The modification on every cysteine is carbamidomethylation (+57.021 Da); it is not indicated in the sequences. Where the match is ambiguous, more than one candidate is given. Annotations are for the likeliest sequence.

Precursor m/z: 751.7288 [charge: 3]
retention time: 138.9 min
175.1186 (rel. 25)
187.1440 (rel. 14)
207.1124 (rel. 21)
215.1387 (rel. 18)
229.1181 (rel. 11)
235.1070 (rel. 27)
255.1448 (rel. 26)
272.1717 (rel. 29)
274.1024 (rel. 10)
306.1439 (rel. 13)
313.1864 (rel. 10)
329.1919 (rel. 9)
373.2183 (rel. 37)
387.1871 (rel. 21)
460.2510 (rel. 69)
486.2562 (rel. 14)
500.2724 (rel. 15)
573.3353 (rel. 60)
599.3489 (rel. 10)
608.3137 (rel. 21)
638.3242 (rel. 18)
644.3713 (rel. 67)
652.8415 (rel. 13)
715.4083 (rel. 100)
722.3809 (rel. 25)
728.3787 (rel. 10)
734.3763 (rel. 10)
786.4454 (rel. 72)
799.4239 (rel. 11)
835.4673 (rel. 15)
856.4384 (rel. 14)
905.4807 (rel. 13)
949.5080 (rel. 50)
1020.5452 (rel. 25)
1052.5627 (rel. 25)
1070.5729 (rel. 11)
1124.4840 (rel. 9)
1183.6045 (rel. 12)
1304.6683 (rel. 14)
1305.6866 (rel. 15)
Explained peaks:
175.1186  y(1) +R
272.1717  y(2) +P
373.2183  y(3) +T
460.2510  y(4) +S
573.3353  y(5) +L
644.3713  y(6) +A
715.4083  y(7) +A
786.4454  y(8) +A
949.5080  y(9) +Y
1020.5452  y(10) +A
1183.6045  y(11) +Y
215.1387  b(2) +IT
387.1871  b(4) +DG
500.2724  b(5) +L
728.3787  b(7) +VE
799.4239  b(8) +A
856.4384  b(9) +G
1070.5729  b(11) +LT
1304.6683  b(13) +YA
255.1448  y(2)-NH3
1052.5627  b(11)-H2O
187.1440  a(2)
207.1124  internal YA-CO
229.1181  internal VE
235.1070  internal YA
274.1024  internal TDG
306.1439  internal AYA
Top hit: ITDGLVEAGLTYAYAAALSTPR
Estimated confidence: secure, 99%
Precursor mass error: -1.9 ppm
Bond coverage: 17 of 21
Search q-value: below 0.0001
Protein match: Glycine--tRNA ligase beta subunit (glyS, Q5LTQ5)
Residues: 29-50
Neutral mass: 2252.165 Da
Residues whose order the peaks leave open: I1-T2, D3-G4, V6-E7, L10-T11

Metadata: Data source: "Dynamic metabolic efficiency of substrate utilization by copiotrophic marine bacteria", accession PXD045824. Species listed for the study: Alteromonas macleodii and Ruegeria pomeroyi DSS-3. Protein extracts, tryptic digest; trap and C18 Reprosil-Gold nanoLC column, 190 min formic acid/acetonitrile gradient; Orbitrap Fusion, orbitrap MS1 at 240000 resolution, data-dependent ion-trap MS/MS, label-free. Sample conditions: strain: DSS-3; material: cells; medium: acetate. Proteolysis: trypsin. Spectra from Orbitrap Fusion.